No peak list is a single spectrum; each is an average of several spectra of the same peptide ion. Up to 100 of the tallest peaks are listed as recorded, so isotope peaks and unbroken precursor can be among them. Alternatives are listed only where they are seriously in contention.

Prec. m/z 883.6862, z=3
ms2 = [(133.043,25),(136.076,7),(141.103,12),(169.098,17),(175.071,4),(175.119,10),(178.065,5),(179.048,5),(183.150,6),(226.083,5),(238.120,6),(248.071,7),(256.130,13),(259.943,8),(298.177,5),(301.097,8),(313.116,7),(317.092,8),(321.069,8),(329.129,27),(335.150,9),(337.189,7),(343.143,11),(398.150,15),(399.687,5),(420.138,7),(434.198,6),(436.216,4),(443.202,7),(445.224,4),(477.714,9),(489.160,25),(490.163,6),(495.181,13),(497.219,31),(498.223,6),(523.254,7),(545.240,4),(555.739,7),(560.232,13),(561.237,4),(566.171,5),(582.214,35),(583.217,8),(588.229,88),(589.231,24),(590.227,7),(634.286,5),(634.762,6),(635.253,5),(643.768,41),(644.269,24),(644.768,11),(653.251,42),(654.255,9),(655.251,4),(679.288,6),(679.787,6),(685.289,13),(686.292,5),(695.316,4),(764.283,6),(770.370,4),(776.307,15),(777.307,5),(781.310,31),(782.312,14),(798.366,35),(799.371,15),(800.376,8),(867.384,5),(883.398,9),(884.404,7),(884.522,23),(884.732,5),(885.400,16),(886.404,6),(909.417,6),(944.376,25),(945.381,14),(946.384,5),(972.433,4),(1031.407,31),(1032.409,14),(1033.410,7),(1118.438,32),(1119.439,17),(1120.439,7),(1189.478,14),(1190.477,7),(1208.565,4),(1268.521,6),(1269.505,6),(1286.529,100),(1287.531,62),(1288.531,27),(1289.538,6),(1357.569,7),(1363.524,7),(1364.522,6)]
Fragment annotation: 175.119 [y1 +R] | 335.150 [y2 +C[+57.0215]] | 495.181 [y3 +C[+57.0215]] | 582.214 [y4 +S] | 653.251 [y5 +A] | 781.310 [y6 +Q] | 944.376 [y7 +Y] | 1031.407 [y8 +S] | 1118.438 [y9 +S] | 1189.478 [y10 +A] | 1286.529 [y11 +P] | 643.768 [y11²⁺] | 1357.569 [y12 +A] | 679.288 [y12²⁺] | 169.098 [b2 +PA] | 329.129 [b3 +C[+57.0215]] | 489.160 [b4 +C[+57.0215]] | 588.229 [b5 +V] | 798.366 [b7 +PI] | 885.400 [b8 +S] | 972.433 [b9 +S] | 1363.524 [b12 +C[+57.0215]C[+57.0215]A] | 764.283 [y6-NH3] | 1268.521 [y11-H2O] | 1269.505 [y11-NH3] | 634.762 [y11-H2O²⁺] | 867.384 [b8-H2O] | 141.103 [a2] | 560.232 [a5] | 770.370 [a7] | 175.071 [internal-SS] | 238.120 [internal-PAS-H2O] | 248.071 [internal-SC[+57.0215]] | 256.130 [internal-PAS] | 298.177 [internal-PIS] | 321.069 [internal-C[+57.0215]C[+57.0215]] | 420.138 [internal-C[+57.0215]C[+57.0215]V] | 545.240 [internal-PISSC[+57.0215]] | 634.286 [internal-PASSYQ] | 133.043 [imm. C(cam)] | 136.076 [imm. Y] | 490.163 [b4 M+1] | 561.237 [a5 M+1] | 583.217 [y4 M+1] | 589.231 [b5 M+1] | 590.227 [b5 M+2] | 635.253 [y11-H2O²⁺ M+1] | 644.269 [y11²⁺ M+1] | 644.768 [y11²⁺ M+2] | 654.255 [y5 M+1] | 655.251 [y5 M+2] | 679.787 [y12²⁺ M+1] | 782.312 [y6 M+1] | 799.371 [b7 M+1] | 800.376 [b7 M+2] | 886.404 [b8 M+1] | 945.381 [y7 M+1] | 946.384 [y7 M+2] | 1032.409 [y8 M+1] | 1033.410 [y8 M+2] | 1119.439 [y9 M+1] | 1120.439 [y9 M+2] | 1190.477 [y10 M+1] | 1287.531 [y11 M+1] | 1288.531 [y11 M+2] | 1289.538 [y11 M+3] | 1364.522 [b12 M+1]
Peptide call: PAC[+57.0215]C[+57.0215]VPISSC[+57.0215]C[+57.0215]APASSYQASC[+57.0215]C[+57.0215]R
Reliability: 0.99
Modified residues: carbamidomethylation on C3, carbamidomethylation on C4, carbamidomethylation on C10, carbamidomethylation on C11, carbamidomethylation on C21 and carbamidomethylation on C22
Elemental formula: C103H165N33O37S6
Monoisotopic mass: 2648.0368 Da
Explained intensity: 80%
Bond coverage: 19 of 22
Order taken from the database: P1-A2, P6-I7

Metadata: Organism of origin: Homo sapiens. MS/MS fragmentation: HCD.